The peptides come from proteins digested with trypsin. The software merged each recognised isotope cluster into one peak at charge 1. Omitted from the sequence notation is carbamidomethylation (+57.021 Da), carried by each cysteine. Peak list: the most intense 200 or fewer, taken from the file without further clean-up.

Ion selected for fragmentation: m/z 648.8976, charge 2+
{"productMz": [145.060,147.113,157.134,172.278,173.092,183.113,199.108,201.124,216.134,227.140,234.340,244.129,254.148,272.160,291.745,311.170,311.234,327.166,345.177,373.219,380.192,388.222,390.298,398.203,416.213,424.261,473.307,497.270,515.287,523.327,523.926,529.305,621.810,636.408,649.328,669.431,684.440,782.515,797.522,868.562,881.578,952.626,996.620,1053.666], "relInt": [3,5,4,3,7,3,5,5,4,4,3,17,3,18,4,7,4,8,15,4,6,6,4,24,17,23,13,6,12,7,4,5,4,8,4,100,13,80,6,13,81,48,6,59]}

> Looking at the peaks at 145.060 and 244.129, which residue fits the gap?
Observed 99.069, residue mass 99.068, matched to valine (V).

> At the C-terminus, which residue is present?
K = lysine.

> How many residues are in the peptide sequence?
It contains 13 residues.

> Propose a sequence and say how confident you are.
SGVTAVLPVNLVK
Confidence: 99%
Not ruled out: none

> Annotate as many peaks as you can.
- 147.113: y1+ +K
- 473.307: y4+ +NLV
- 669.431: y6+ +PV
- 782.515: y7+ +L
- 881.578: y8+ +V
- 952.626: y9+ +A
- 1053.666: y10+ +T
- 145.060: b2+ +SG
- 244.129: b3+ +V
- 345.177: b4+ +T
- 416.213: b5+ +A
- 515.287: b6+ +V
- 327.166: b4-H2O+
- 398.203: b5-H2O+
- 497.270: b6-H2O+
- 216.134: a3+
- 388.222: a5+
- 173.092: int. TA
- 183.113: int. VT-H2O
- 201.124: int. VT
- 254.148: int. VTA-H2O
- 272.160: int. VTA
- 311.170: int. PVN
- 523.327: int. PVNLV

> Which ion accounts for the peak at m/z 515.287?
The ion b6+ gives the peak at m/z 515.287; it corresponds to the first 6 residues (SGVTAV), charge 1+.

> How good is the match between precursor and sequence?
Using the theoretical m/z of 648.8979, one obtains an error of -0.5 ppm.